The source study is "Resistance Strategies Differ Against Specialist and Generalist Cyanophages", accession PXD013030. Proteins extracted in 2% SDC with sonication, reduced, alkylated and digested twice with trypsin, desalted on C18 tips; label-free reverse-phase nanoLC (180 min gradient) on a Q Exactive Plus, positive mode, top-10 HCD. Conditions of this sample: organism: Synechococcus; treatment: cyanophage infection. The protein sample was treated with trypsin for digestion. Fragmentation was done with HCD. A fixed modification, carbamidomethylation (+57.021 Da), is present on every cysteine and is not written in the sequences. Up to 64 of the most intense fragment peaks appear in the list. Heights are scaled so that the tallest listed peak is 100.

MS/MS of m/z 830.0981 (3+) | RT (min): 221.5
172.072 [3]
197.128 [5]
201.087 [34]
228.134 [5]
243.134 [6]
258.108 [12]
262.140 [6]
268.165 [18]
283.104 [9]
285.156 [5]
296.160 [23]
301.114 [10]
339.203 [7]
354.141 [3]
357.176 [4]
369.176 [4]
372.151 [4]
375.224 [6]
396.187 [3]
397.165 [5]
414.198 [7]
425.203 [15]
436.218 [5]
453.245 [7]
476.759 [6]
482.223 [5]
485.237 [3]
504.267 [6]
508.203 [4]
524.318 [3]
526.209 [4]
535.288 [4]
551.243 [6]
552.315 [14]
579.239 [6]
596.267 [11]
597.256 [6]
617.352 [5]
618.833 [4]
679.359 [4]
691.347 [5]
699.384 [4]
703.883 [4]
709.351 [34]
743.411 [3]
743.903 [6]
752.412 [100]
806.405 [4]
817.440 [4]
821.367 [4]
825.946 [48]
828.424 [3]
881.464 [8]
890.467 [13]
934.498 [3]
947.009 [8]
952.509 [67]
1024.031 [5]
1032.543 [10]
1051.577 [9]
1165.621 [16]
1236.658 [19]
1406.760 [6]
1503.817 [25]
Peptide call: [Gln->pyro-Glu]-QLAEGNLEFPGLANVPTHLELDK (99%)
Chemical formula: C112H174N28O36; Calculated mass: 2487.2646 Da; Intensity explained: 90%; Cleavages seen: 16 of 22; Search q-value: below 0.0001
Fragment annotation: 752.412: y14++, 952.509: y8, 825.946: y15++, 709.351: b7, 201.087: internal AE, 1503.817: y14, 296.160: b3, 1236.658: y11, 268.165: a3, 1165.621: y10, 425.203: b4, 552.315: internal PGLANV, 890.467: y16++, 258.108: internal AEG, 596.267: b6, 301.114: internal EGN, 1032.543: y19++, 1051.577: y9, 283.104: internal EGN-H2O, 947.009: y17++, 881.464: y16-H2O++, 339.203: internal PGLA, 414.198: internal EGNL, 453.245: internal PGLAN, 476.759: y8++, 375.224: y3, 1406.760: y13, 504.267: y4, 743.903: y14-NH3++, 262.140: y2, 243.134: internal LE, 579.239: b6-NH3, 482.223: b5, 197.128: a2, 228.134: internal NL, 1024.031: y19-NH3++, 691.347: b7-H2O, 285.156: internal GNL, 617.352: y5, 618.833: y11++, 372.151: internal AEGN, 821.367: b8-NH3, 703.883: y13++, 817.440: y15-NH3++, 357.176: internal NLE, 172.072: internal GN, 743.411: y14-H2O++, 934.498: y8-H2O